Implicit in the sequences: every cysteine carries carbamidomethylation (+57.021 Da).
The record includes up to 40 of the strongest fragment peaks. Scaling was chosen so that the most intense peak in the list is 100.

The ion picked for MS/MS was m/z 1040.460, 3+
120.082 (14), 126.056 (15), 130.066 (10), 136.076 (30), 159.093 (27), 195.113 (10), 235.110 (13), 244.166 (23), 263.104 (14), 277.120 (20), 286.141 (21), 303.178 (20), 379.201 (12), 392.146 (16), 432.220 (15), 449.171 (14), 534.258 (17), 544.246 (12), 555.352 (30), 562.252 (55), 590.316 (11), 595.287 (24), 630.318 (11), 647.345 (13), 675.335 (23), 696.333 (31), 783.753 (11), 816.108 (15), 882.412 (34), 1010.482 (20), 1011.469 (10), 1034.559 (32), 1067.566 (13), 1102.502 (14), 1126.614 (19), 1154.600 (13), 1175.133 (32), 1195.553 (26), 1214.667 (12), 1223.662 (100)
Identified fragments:
303.178	y2 +QR
432.220	y3 +E
595.287	y4 +Y
696.333	y5 +T
882.412	y6 +W
1010.482	y7 +Q
1195.553	y9 +GQ
1102.502	b8
136.076	imm. Y
159.093	imm. W
Ranking:
#1 ETWDDRWINDVEDSYGQQWTYEQR (90%)
Mods: none; Formula: C137H187N37O48; Matched intensity: 28%; Bond coverage: 8 of 23; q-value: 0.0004; Precursor neutral mass: 3118.358 Da
Further peaks fit a co-eluting peptide: GLDFEIPPPSPPLNLHELSGPAEGTPLTPK (3+, m/z 1040.89): y2 244.166, b3 286.141, y5 555.352, b5 562.252, b6 675.335, y12 1154.600

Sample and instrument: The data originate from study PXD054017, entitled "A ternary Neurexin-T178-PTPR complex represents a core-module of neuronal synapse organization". Species in the dataset: Mus musculus and Rattus norvegicus. The proteins underwent trypsin digestion. Fragmentation: HCD.